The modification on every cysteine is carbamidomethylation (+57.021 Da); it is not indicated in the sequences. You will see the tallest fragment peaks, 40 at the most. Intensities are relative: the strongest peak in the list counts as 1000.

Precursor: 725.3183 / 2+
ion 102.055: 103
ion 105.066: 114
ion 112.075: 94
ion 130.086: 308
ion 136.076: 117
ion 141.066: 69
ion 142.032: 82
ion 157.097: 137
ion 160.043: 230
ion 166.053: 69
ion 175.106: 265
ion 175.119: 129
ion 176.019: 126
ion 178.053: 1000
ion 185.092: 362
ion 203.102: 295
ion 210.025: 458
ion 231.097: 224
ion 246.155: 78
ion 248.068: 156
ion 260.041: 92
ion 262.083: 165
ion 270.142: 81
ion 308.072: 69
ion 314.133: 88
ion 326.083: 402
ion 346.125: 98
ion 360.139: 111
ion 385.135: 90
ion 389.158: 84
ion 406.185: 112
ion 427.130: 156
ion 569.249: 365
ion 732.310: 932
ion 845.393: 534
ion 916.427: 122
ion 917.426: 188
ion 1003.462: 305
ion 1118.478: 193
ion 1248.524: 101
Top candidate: TSEDTAIYYCAR
Conf.: 80%
Not ruled out: TSEDTALYYCAR [15%]
Neutral mass: 1448.622 Da
Ions assigned for the leading candidate: {"y(5)": 732.310, "y(6)": 845.393, "y(4)": 569.249, "y(1)": 175.119, "y(7)": 916.427, "imm Y": 136.076, "y(3)": 406.185, "imm E": 102.055, "int. EDT": 346.125, "y(3)-NH3": 389.158, "y(2)": 246.155}

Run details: The analysed material came from Mus musculus. Sample conditions: strain: C57BL/6J; material: testis; time: 8 weeks of age; extract: calmodulin immunoprecipitation eluate. The peptides result from digestion with trypsin. Run on Q Exactive HF. The software merged each recognised isotope cluster into one peak at charge 1.